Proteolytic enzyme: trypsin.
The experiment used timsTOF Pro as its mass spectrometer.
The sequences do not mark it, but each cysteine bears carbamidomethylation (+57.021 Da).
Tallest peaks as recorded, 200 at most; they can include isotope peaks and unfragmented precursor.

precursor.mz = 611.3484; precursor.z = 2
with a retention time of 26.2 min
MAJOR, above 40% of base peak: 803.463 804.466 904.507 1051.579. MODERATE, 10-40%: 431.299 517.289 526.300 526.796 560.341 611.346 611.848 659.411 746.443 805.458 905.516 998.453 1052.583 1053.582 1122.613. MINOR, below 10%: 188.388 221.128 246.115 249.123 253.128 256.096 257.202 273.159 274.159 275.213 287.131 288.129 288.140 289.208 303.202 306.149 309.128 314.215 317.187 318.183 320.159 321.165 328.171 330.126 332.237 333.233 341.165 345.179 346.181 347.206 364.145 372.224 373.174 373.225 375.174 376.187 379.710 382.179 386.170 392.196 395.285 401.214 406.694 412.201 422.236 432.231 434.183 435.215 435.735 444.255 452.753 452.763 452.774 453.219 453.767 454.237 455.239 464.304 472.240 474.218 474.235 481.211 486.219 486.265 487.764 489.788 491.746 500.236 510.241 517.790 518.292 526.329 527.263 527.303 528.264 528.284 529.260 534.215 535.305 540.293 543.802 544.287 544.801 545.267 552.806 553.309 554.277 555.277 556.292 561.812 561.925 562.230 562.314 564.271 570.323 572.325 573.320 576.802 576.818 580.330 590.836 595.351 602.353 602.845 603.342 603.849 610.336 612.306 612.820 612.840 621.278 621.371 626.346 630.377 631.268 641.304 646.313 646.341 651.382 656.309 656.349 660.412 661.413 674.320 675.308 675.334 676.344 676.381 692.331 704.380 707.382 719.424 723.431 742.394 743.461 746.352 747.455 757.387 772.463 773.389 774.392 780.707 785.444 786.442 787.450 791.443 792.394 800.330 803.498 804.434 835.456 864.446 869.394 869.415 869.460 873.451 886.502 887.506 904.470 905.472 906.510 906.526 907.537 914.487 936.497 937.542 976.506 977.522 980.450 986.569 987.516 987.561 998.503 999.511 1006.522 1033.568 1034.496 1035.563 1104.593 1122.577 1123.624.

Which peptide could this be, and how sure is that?
VAFTGSVEVGKK [0.99]

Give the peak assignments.
  275.21 y2
  431.30 y4
  560.34 y5
  659.41 y6
  746.44 y7
  803.46 y8
  904.51 y9
  452.76 y9^2
  1051.58 y10
  526.30 y10^2
  1122.61 y11
  561.81 y11^2
  318.18 b3
  785.44 y8-18
  886.50 y9-18
  1033.57 y10-18
  517.29 y10-18^2
  552.81 y11-18^2
  401.21 b4-18
  545.27 b6-18
  773.39 b8-18
  611.35 p^2
  221.13 int(FT-28)
  249.12 int(FT)
  320.16 int(AFT)
  345.18 int(TGSV)
  373.17 int(GSVE)
  517.79 y10-18^2 13C
  518.29 y10-18^2 13C2
  553.31 y11-18^2 13C
  562.31 y11^2 13C
  611.85 p^2 13C
  660.41 y6 13C
  661.41 y6 13C2
  774.39 b8-18 13C
  786.44 y8-18 13C
  804.47 y8 13C
  905.52 y9 13C
  906.53 y9 13C2
  907.54 y9 13C3
  1052.58 y10 13C
  1053.58 y10 13C2
  1123.62 y11 13C

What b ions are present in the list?
b3.

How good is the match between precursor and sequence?
Calculation gives m/z 611.3455, hence an error of +4.7 ppm.

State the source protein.
Aldehyde dehydrogenase domain-containing protein (EDS130_LOCUS31474, A0A815EP19, Adineta ricciae), residues 254 to 265; it is shared, with other genes numbering 14.